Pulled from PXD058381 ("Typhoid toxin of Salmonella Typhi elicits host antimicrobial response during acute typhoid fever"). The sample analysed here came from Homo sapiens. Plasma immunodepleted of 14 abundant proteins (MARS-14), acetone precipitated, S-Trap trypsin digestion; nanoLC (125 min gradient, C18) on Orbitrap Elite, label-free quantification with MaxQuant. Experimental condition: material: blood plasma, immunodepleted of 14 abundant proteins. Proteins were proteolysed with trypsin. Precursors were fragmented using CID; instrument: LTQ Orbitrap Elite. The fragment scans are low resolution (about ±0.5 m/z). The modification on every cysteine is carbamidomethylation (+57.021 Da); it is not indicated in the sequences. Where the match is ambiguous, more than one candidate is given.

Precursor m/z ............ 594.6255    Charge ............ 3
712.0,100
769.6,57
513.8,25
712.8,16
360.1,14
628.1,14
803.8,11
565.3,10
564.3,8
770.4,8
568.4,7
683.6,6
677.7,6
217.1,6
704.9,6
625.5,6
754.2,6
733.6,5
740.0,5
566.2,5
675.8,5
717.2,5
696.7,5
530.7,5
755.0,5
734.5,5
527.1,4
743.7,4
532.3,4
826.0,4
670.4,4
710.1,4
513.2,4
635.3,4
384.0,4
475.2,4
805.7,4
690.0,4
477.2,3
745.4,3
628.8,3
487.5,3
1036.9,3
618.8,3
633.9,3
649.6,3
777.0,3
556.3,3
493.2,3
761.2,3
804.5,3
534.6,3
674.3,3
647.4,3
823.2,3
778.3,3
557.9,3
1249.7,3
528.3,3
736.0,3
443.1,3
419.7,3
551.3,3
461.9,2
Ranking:
1. MLDPAPEPQRDQTQR - very strong
Modifications: none
Chemical formula: C73H120N24O26S
Mass error: +1.1 ppm
Share of listed intensity explained: 47%
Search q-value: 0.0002
Protein match: Angiopoietin-related protein 6 (ANGPTL6, Q8NI99)
Protein positions: 219-233
Neutral mass: 1780.855 Da
Order not shown by the fragments: P4-A5, E7-R10, T13-Q14
Peaks accounted for:
| m/z | ion |
|---|---|
| 217.1 | a2 |
| 360.1 | b3 |
| 532.3 | y4 |
| 568.4 | b10^2 |
| 625.5 | b6 |
| 628.1 | y10^2 |
| 647.4 | y5 |
| 690.0 | b12^2 |
| 712.0 | y12^2 |
| 769.6 | y13^2 |
| 804.5 | b14^2 |
| 826.0 | y14^2 |